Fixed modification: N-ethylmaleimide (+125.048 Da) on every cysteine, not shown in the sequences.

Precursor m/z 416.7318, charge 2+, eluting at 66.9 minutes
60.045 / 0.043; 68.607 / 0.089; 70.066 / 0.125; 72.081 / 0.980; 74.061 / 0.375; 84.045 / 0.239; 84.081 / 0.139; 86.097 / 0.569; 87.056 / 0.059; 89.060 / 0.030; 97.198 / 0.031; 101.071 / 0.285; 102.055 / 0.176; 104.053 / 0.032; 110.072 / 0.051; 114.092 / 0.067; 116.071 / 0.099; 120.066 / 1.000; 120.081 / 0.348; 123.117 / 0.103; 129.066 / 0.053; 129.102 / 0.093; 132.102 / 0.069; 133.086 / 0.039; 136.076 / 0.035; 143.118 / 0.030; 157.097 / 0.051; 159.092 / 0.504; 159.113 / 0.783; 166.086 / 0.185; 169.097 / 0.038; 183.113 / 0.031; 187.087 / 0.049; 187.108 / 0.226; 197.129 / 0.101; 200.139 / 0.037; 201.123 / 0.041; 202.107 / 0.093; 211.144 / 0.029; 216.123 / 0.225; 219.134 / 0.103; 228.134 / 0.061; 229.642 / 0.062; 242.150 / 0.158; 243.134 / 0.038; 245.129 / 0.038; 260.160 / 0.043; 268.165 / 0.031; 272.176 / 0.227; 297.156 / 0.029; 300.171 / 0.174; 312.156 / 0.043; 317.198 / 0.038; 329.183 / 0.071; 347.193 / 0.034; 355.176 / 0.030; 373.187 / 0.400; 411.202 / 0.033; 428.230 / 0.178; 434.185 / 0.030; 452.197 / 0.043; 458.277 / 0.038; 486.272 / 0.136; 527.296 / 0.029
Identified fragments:
y1 +T: 120.066
y2 +V: 219.134
y3 +Q: 347.193
b2 +SV: 187.108
b3 +W: 373.187
b4 +I: 486.272
y1-18: 102.055
y2-18: 201.123
y3-18: 329.183
b2-18: 169.097
b3-18: 355.176
a1: 60.045
a2: 159.113
a4: 458.277
internal QV-28: 200.139
internal QV: 228.134
internal IQ: 242.150
internal WI-28: 272.176
internal WI: 300.171
internal WIQ: 428.230
internal VWIQ: 527.296
immonium V: 72.081
immonium T: 74.061
immonium Q-17: 84.045
immonium L/I: 86.097
immonium Q: 101.071
immonium W: 159.092
Call: SVWIQVT
Conf.: 0.95
Formula: C39H61N9O11
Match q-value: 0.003
Cleavage: one end was not made by the enzyme

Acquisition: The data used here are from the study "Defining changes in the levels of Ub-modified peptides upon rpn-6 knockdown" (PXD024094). This sample is of Caenorhabditis elegans origin. Worms lysed in urea, trypsin digested, diGly (K-ε-GG) antibody enrichment of Ub-peptides, C18 StageTip cleanup, label-free LC-MS/MS on Q Exactive Plus. Experimental condition: material: whole worms; genotype: wild type; time: day 5 of adulthood; extract: diGly (K-ε-GG) peptide enrichment; treatment: vector RNAi (control). Peptides were generated by digestion with trypsin. Which fragmentation method? HCD.